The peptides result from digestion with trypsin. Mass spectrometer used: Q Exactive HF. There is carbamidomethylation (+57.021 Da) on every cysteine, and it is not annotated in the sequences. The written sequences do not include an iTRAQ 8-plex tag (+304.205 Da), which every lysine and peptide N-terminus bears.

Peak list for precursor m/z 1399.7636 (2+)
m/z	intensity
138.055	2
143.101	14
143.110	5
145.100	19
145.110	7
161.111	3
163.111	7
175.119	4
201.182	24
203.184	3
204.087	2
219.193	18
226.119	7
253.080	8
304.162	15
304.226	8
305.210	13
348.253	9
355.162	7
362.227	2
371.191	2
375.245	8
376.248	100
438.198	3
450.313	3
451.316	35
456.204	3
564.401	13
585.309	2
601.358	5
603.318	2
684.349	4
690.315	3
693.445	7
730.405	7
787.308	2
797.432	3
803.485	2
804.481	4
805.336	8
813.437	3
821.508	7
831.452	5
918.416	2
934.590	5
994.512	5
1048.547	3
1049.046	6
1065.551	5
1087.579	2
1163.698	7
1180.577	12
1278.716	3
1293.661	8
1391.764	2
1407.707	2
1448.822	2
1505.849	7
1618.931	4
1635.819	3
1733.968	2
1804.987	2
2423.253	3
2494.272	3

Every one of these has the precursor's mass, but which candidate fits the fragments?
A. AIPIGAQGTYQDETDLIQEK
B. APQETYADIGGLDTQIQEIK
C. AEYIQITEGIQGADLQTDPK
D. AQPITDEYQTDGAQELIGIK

Answer: B
Count the b and y ions that match: 5 for A, 23 for B, 3 for C and 6 for D.

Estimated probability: 99%
Explained peaks:
b1: 376.248
y1: 451.316
cleaved tag: 305.210
y2: 564.401
b8: 1180.577
a1: 348.253
b9: 1293.661
int. PQE: 355.162
b4: 730.405
y4: 821.508
y11: 1505.849
int. PQ: 226.119
y7: 1163.698
y3: 693.445
y5: 934.590
b7: 1065.551
b3: 601.358
b6: 994.512
b5: 831.452
y12: 1618.931
y4-NH3: 804.481
y8: 1278.716
b5-H2O: 813.437
b13: 1635.819
y19: 2423.253
y10: 1448.822
y14: 1804.987
int. IQE: 371.191
y4-H2O: 803.485
b11: 1407.707
y13: 1733.968